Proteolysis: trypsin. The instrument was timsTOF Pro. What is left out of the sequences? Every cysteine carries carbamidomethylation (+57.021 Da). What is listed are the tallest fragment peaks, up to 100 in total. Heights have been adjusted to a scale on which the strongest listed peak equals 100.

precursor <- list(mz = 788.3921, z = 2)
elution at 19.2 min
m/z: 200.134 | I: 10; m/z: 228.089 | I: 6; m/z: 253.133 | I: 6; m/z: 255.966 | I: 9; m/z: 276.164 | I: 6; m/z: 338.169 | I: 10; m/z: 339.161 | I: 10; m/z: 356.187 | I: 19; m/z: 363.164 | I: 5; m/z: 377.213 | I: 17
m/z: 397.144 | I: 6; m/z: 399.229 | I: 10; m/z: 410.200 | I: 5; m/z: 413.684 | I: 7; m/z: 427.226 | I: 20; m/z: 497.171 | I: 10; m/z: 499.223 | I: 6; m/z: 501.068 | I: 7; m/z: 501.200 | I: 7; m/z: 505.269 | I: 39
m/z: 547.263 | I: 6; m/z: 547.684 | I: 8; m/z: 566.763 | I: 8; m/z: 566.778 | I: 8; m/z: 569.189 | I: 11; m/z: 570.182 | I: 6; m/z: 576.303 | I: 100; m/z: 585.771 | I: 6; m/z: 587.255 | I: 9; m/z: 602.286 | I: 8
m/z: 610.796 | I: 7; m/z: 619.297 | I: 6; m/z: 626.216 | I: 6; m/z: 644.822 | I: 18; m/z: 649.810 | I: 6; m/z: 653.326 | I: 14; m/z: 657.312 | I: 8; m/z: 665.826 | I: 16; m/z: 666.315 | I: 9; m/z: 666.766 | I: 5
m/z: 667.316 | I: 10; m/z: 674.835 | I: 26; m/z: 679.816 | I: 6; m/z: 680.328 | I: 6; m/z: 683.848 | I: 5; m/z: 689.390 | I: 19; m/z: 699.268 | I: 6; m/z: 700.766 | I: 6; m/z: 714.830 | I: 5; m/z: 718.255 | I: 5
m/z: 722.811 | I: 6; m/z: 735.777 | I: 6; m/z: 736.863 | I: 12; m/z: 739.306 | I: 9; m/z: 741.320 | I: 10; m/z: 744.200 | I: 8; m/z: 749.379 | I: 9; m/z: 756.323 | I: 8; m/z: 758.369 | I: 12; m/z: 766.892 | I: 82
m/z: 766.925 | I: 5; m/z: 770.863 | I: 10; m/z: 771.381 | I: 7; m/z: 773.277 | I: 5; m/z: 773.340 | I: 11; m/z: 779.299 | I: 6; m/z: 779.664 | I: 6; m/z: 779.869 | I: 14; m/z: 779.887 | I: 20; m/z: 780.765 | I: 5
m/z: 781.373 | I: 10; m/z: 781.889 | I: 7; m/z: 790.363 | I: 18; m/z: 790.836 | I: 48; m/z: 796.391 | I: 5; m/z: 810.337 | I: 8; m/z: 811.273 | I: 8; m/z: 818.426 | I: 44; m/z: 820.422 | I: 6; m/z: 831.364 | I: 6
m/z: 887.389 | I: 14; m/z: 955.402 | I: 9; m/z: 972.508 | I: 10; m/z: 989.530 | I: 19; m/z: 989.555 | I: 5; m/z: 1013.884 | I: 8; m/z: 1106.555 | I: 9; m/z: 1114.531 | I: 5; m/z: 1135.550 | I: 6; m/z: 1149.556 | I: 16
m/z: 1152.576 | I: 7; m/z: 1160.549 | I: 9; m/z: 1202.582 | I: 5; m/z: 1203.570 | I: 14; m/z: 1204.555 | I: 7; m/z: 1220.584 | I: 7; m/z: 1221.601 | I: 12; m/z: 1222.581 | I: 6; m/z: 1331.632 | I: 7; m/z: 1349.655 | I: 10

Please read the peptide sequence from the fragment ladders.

At charge 2+, a precursor m/z of 788.3921 gives a neutral mass of 1574.770 Da.

y series, reading in from the C-terminus, initial value water plus a proton (19.018):
y2 276.164: +257.146 = tentatively E + K, or R + T, order unknown
y3 377.213: +101.049 = T
y4 505.269: +128.056 = Q
y5 576.303: +71.034 = A
y6 689.390: +113.087 = L/I
y7 818.426: +129.036 = E
y8 989.530: +171.104 = K(+43.01)
y9 1149.556: +160.026 = C(+57.02)
y10 1220.584: +71.028 = A
From the last y ion to the intact peptide (MH+): 355.19 = unidentified residues

b series read N-terminus first; origin at a proton (1.007):
b? 356.187: +355.180 = unidentified residues
b? 427.226: +71.039 = A
b? 587.255: +160.029 = C(+57.02)
b? 758.369: +171.114 = K(+43.01)

These steps get as far as (355.180 Da)ACK(carb)ELAQT(257.146 Da), leaving the gaps open. Read L as L or I.

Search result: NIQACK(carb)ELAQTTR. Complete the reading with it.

355.180 Da is NIQ, whose residues add up to 355.186.
257.146 Da is TR, whose residues add up to 257.149.
Peptide mass: 1574.783 Da (calculated).

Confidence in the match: 0.90
Fragment assignments: a2 at 200.134, y2 at 276.164, b3-NH3 at 339.161, b3 at 356.187, y3 at 377.213, a4 at 399.229, b4-NH3 at 410.200, b4 at 427.226, y4 at 505.269, y9-NH3²⁺ at 566.778, y5 at 576.303, b5 at 587.255, y10-NH3²⁺ at 602.286, y10²⁺ at 610.796, y11-H2O²⁺ at 665.826, y11-NH3²⁺ at 666.315, y11²⁺ at 674.835, y6 at 689.390, b6-NH3 at 741.320, b6 at 758.369, prec-NH3²⁺ at 779.887, y7 at 818.426, b7 at 887.389, y8-NH3 at 972.508, y8 at 989.530, y9 at 1149.556, y10-H2O at 1202.582, y10-NH3 at 1203.570, y10 at 1220.584, y11-NH3 at 1331.632